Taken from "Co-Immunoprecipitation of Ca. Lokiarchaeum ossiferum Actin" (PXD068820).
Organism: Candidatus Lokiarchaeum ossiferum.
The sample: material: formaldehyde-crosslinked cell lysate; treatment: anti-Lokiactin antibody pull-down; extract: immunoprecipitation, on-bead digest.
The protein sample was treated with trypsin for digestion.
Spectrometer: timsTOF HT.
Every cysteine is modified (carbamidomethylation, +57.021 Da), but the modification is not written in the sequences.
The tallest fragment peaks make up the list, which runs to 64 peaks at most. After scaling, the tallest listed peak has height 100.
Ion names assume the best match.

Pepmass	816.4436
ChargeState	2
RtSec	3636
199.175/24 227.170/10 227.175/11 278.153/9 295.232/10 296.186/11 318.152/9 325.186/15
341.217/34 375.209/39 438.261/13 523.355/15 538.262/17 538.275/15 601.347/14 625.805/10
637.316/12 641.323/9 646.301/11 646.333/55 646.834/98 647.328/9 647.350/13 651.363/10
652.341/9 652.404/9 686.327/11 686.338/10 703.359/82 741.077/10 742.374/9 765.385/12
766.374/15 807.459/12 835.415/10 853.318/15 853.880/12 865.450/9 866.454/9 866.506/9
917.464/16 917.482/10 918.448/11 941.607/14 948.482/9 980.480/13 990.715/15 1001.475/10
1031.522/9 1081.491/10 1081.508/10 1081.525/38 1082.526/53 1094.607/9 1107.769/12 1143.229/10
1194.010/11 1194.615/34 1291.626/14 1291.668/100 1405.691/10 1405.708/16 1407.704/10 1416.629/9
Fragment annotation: [(278.153, "y2 +MK"), (375.209, "y3 +P"), (538.275, "y4 +Y"), (651.363, "y5 +L"), (766.374, "y6 +D"), (865.450, "y7 +V"), (980.480, "y8 +D"), (1081.525, "y9 +T"), (1194.615, "y10 +L"), (1291.668, "y11 +P"), (646.333, "y11^2+"), (1405.708, "y12 +N"), (703.359, "y12^2+"), (227.175, "b2 +LL"), (341.217, "b3 +N"), (652.404, "b6 +PLT"), (866.506, "b8 +DV"), (1094.607, "b10 +DL"), (637.316, "y11-H2O^2+"), (325.186, "int(LNP)"), (866.454, "y7 iso1")]
Suggested sequence: LLNPLTDVDLYPMK - firm
Modified residues: none; Monoisotopic mass: 1630.8640 Da; Precursor mass error: +5.3 ppm; Cleavages seen: 11 of 13; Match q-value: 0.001; Protein: aminomethyltransferase (NEF87_002430, A0ABY6HRW2); Residues: 161-174; Measured neutral mass: 1630.873 Da; Order taken from the database: M13-K14